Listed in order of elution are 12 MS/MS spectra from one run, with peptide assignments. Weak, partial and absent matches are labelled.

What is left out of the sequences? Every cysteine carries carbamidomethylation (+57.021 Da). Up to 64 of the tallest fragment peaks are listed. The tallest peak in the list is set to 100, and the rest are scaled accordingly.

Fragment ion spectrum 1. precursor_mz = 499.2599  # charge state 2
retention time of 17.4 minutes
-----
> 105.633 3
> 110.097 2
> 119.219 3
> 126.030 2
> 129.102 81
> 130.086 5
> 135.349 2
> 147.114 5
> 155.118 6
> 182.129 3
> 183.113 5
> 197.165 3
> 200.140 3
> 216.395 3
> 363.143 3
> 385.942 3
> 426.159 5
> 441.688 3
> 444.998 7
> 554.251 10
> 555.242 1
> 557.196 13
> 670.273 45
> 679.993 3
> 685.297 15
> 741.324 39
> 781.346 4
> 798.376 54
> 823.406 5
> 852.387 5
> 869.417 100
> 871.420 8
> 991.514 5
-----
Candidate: KALMAENAK with a sodium ion in place of a proton (+21.982 Da); the site is not settled
Confidence in the match: 0.90
Assignments:
129.102,y1-H2O
130.086,y1-NH3
147.114,y1
182.129,b2-H2O
183.113,b2-NH3
200.140,b2
554.251,y5
685.297,y6
781.346,y7-NH3
798.376,y7
852.387,y8-NH3
869.417,y8

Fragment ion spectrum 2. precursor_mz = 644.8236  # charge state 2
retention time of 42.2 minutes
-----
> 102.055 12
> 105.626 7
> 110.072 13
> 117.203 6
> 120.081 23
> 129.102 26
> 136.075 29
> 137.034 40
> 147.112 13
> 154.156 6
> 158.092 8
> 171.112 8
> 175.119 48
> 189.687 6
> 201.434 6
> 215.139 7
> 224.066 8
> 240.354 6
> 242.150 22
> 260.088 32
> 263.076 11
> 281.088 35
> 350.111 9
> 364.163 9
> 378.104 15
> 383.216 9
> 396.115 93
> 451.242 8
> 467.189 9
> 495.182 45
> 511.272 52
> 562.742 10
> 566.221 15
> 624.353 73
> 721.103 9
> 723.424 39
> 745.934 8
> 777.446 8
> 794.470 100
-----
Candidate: none found

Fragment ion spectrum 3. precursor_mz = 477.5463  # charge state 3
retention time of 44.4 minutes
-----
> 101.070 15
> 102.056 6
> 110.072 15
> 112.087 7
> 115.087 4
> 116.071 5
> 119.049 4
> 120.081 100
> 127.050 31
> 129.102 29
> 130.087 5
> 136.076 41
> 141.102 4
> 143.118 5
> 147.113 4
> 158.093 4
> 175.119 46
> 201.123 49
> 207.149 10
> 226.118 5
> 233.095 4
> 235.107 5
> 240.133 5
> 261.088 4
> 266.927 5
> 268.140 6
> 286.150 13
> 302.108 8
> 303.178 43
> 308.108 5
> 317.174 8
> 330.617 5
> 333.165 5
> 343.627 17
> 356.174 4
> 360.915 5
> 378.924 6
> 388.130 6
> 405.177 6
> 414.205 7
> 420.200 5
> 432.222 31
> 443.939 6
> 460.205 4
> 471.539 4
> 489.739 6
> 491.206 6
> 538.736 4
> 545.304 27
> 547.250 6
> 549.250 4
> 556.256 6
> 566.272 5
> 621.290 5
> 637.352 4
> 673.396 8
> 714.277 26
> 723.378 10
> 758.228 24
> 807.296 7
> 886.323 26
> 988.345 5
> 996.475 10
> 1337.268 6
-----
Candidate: GDFDGIDKLEQR + a calcium ion in place of two protons (+37.947 Da) (site open)
Confidence in the match: 0.90
Assignments:
101.070,imm Q
102.056,imm E
112.087,imm R-NH3
120.081,imm F
158.093,y1-NH3
175.119,y1
286.150,y2-NH3
303.178,y2
405.177,y6-NH3++
414.205,y3-H2O
432.222,y3
471.539,precursor-H2O+++
489.739,y8-H2O++
491.206,b9-H2O++
545.304,y4
547.250,y9-H2O++
556.256,y9++
673.396,y5
758.228,b7
886.323,b8
996.475,y8

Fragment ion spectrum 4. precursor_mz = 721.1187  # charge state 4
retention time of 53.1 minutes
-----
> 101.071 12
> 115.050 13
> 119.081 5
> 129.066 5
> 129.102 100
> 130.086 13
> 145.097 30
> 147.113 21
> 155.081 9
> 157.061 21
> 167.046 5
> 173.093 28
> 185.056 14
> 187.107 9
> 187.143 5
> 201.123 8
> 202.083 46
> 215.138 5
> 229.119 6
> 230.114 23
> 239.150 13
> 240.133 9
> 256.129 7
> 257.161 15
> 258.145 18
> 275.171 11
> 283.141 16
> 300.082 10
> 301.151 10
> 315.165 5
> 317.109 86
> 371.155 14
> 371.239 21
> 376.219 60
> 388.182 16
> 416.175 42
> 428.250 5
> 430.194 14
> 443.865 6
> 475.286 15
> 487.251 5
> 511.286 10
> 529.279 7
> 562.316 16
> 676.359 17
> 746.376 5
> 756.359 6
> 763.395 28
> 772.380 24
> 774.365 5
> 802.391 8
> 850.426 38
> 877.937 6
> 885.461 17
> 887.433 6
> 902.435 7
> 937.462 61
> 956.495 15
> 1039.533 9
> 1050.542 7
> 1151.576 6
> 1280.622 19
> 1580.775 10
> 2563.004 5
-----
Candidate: SNEVIGDLARATADGKETLSSSNSVTQK via the M+3 peak
Confidence in the match: 0.95
Close rivals: SNVEIGDLARATADGKETLSSSNSVTQK via the M+3 peak (confidence 0.05)
Mods: none; Chemical formula: C117H200N36O48; Cleavages seen: 15 of 27
Assignments (best match):
101.071,imm Q
129.102,y1-H2O
130.086,y1-NH3
147.113,y1
185.056,b2-NH3
202.083,b2
257.161,y2-H2O
258.145,y2-NH3
275.171,y2
301.151,internal-DGK
315.165,internal-GKE
376.219,y3
388.182,internal-SNSV
430.194,b4
475.286,y4
562.316,y5
676.359,y6
746.376,y7-NH3
763.395,y7
850.426,y8
937.462,y9
1050.542,y10
1151.576,y11
1280.622,y12
1580.775,y15

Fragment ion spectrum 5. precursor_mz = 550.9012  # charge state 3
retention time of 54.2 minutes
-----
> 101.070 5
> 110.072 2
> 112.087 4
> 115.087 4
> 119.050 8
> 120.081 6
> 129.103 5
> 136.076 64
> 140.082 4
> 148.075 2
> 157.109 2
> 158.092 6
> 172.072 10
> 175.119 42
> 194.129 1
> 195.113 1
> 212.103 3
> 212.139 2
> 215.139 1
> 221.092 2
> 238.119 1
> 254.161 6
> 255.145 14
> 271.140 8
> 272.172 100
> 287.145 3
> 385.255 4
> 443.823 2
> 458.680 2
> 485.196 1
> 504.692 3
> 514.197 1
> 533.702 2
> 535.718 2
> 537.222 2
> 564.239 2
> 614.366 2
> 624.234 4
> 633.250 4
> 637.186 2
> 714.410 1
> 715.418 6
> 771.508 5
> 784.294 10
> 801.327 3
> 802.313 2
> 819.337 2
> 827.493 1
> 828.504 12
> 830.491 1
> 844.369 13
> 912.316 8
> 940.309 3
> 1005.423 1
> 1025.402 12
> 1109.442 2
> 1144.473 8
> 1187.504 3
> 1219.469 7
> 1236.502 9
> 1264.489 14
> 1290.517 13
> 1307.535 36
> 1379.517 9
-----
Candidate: unidentified

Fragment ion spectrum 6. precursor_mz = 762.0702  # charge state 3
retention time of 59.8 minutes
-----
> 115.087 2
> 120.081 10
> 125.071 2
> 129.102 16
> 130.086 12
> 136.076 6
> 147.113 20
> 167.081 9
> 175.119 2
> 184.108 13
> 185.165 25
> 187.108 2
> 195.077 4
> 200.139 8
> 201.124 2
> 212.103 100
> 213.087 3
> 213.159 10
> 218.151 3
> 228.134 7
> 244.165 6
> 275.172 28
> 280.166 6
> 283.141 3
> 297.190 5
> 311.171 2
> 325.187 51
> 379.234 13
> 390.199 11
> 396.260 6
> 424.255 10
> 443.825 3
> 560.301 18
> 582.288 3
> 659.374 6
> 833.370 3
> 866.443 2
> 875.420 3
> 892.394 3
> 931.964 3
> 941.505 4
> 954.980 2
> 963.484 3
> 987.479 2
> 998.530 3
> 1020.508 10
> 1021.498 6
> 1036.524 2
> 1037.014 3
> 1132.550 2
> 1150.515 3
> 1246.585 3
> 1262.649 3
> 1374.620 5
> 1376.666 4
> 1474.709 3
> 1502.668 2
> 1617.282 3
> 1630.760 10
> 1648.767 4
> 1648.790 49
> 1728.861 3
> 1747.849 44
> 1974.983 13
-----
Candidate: VLPNLVGGSADLQGPNAVGIDGAK and a sodium ion in place of a proton (+21.982 Da), position not fixed by the fragments
Confidence in the match: 0.90
Assignments:
129.102,y1-H2O
130.086,y1-NH3
147.113,y1
184.108,internal-PN-CO
185.165,a2
200.139,y2-H2O
201.124,y2-NH3
212.103,internal-PN
213.159,b2
218.151,y2
228.134,internal-NL
275.172,y3
283.141,internal-QGP
325.187,internal-LPN
390.199,y4
396.260,a4
424.255,b4
560.301,y6
659.374,y7
941.505,y10
998.530,y11
1036.524,y22++
1376.666,y14
1648.790,y18
1747.849,y19
1974.983,y21

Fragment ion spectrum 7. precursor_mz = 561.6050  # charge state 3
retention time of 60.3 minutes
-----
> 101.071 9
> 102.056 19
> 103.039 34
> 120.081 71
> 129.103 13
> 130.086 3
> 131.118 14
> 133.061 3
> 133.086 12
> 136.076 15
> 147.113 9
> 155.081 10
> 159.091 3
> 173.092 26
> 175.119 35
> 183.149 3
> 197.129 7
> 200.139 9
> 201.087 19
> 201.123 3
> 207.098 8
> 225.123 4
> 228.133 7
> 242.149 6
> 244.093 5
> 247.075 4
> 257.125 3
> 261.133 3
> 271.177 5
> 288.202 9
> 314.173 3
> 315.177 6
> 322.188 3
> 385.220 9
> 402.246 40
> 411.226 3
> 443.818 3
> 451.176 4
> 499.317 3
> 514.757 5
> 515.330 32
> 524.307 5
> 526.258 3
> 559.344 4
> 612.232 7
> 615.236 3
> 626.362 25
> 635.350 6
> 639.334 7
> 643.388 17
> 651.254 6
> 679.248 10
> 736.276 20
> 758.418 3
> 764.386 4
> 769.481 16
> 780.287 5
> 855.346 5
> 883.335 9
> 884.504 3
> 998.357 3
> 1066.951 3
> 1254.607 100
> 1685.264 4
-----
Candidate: AEIDPETFDQLNIR with a sodium ion in place of a proton (+21.982 Da); the site is not settled
Confidence in the match: 0.90
Assignments:
101.071,imm Q
102.056,imm E
120.081,imm F
173.092,a2
175.119,y1
200.139,internal-LN-CO
201.087,b2
228.133,internal-LN
242.149,internal-QL
271.177,y2-NH3
288.202,y2
314.173,b3
385.220,y3-NH3
402.246,y3
514.757,y8++
515.330,y4
612.232,internal-PETFD(+21.98)
626.362,y5-NH3
643.388,y5
1254.607,y10

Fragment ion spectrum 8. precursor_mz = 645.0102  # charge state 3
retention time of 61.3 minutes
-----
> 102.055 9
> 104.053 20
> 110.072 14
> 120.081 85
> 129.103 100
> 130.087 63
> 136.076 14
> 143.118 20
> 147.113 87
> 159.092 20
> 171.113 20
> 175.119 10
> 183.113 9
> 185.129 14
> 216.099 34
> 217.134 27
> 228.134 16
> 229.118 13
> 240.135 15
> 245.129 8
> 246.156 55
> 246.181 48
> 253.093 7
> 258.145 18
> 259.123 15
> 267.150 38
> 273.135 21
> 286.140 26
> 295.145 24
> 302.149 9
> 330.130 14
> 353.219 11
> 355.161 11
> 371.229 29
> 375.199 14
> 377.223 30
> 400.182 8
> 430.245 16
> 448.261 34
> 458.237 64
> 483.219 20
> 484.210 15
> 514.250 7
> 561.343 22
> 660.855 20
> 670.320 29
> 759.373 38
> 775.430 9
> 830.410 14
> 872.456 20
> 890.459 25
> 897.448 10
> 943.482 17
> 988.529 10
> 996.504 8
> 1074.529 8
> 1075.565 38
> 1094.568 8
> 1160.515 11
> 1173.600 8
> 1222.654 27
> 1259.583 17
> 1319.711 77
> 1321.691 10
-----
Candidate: IN(+0.98)GLNTPFGKDDVIAMVK
Confidence in the match: 0.90
Mods: deamidation on N2; Chemical formula: C86H141N21O27S; Cleavages seen: 12 of 17
Assignments:
104.053,imm M
120.081,imm F
129.103,y1-H2O
130.087,y1-NH3
143.118,internal-GL-CO
147.113,y1
171.113,internal-GL
185.129,internal-IA
216.099,internal-NT
217.134,internal-PF-CO
228.134,internal-LN
229.118,b2
245.129,internal-PF
246.181,y2
258.145,a3
286.140,b3
302.149,internal-PFG
330.130,internal-DDV
377.223,y3
400.182,internal-N(+0.98)GLN
430.245,y4-H2O
448.261,y4
561.343,y5
759.373,y14-NH3++
775.430,y7
872.456,y8-H2O
890.459,y8
897.448,b9-H2O
1075.565,y10
1222.654,y11
1319.711,y12

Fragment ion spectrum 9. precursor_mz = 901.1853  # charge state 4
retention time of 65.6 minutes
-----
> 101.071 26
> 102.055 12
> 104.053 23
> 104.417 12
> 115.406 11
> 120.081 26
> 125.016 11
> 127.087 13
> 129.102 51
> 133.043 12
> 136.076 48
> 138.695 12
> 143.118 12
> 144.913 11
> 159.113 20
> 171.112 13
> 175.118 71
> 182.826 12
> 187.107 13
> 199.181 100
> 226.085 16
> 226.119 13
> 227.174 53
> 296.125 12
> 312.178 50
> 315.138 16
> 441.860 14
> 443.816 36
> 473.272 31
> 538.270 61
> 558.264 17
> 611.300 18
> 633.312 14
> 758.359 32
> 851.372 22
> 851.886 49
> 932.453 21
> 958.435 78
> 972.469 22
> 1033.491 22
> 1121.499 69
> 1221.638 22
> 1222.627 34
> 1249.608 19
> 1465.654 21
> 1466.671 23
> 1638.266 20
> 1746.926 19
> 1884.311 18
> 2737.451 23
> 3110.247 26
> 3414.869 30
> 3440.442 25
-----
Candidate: LIASENYCSLSVQAAMGN(+0.98)LLTDKYAEGYPEHR
Confidence in the match: 0.55
Close rivals: LIASENYCSLSVQAAMGNLLTDKYAEGYPEHR via the M+1 peak (confidence 0.30)
Assignments (best match):
101.071,imm Q
102.055,imm E
104.053,imm M
133.043,imm C(cam)
136.076,imm Y
159.113,internal-SV-CO
175.118,y1
187.107,internal-SV
199.181,a2
227.174,b2
312.178,y2
538.270,y4
611.300,b6-NH3
758.359,y6
932.453,y16++
958.435,y8
1033.491,y18++
1121.499,y9
1249.608,y10
1465.654,y12

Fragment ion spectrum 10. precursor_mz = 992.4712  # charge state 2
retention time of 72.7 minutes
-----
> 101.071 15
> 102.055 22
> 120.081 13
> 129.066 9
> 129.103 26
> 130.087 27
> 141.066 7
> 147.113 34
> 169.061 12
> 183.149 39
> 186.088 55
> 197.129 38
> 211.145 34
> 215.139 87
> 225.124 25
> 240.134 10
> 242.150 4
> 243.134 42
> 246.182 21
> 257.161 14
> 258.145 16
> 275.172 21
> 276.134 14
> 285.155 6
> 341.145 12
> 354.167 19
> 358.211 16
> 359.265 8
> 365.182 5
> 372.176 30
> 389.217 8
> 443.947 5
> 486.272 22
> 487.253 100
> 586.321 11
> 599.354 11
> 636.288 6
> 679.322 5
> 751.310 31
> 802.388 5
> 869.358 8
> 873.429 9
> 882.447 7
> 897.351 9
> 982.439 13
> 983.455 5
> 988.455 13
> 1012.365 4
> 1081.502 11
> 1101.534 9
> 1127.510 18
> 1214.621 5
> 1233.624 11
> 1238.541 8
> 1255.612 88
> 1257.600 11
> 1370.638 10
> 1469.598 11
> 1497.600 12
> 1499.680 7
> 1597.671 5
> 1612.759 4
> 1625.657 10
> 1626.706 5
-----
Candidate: EIELEDPFENMGAQLVK + a sodium ion in place of a proton (+21.982 Da) (site open)
Confidence in the match: 0.90
Assignments:
101.071,imm Q
102.055,a1
120.081,imm F
129.103,y1-H2O
130.087,y1-NH3
147.113,y1
215.139,a2
225.124,b2-H2O
243.134,b2
246.182,y2
354.167,b3-H2O
359.265,y3
372.176,b3
751.310,b6
983.455,precursor-H2O++
1233.624,y11
1370.638,y12
1497.600,b13
1499.680,y13
1597.671,a14
1612.759,y14
1625.657,b14

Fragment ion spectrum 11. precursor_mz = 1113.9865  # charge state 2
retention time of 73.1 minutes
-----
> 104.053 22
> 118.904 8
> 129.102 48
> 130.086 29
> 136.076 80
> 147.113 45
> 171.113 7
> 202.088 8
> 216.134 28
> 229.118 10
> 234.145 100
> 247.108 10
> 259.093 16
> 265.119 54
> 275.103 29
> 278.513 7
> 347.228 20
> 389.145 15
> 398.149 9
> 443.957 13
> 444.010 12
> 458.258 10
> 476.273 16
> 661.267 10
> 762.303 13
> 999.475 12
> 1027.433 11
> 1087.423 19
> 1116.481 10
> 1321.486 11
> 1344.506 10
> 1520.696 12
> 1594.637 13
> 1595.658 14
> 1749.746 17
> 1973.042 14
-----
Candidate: EYGGAGGDNLMYAMAVEELSK plus a sodium ion in place of a proton (+21.982 Da), site not determined
Confidence in the match: 0.40
Assignments:
104.053,imm M
129.102,y1-H2O
130.086,y1-NH3
136.076,imm Y
147.113,y1
171.113,internal-AV
216.134,y2-H2O
234.145,y2
265.119,a2
275.103,b2-H2O
347.228,y3
389.145,b4-H2O
458.258,y4-H2O
476.273,y4
999.475,y9
1520.696,y13
1749.746,y16

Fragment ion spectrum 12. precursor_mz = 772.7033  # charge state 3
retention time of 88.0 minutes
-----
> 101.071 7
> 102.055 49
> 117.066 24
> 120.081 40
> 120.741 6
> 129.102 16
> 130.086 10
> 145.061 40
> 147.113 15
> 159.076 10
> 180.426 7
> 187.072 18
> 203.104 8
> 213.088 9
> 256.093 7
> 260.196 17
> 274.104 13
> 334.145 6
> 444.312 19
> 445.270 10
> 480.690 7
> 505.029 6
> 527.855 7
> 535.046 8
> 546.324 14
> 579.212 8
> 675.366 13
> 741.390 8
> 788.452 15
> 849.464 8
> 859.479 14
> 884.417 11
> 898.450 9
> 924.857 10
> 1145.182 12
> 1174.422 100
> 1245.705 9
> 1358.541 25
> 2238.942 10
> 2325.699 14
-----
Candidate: SGETEDAFIADLAVALETGQIK and a potassium ion in place of a proton (+37.956 Da), position not fixed by the fragments
Confidence in the match: 0.90
Assignments:
101.071,imm Q
102.055,imm E
117.066,a2
120.081,imm F
129.102,y1-H2O
130.086,y1-NH3
145.061,b2
147.113,y1
159.076,internal-TG
187.072,internal-GE
256.093,b3-H2O
260.196,y2
274.104,b3
445.270,y4
546.324,y5
675.366,y6
788.452,y7
849.464,y16++
859.479,y8
898.450,y17-NH3++
1174.422,b11
1358.541,b13

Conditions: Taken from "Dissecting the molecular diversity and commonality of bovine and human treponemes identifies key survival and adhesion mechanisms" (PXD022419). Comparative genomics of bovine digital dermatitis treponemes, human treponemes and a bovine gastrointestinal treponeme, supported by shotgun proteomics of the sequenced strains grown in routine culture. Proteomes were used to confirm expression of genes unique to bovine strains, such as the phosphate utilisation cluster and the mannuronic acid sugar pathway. Conditions of this sample: material: cell pellet. The digesting enzyme was trypsin. Analysis was carried out on Q Exactive.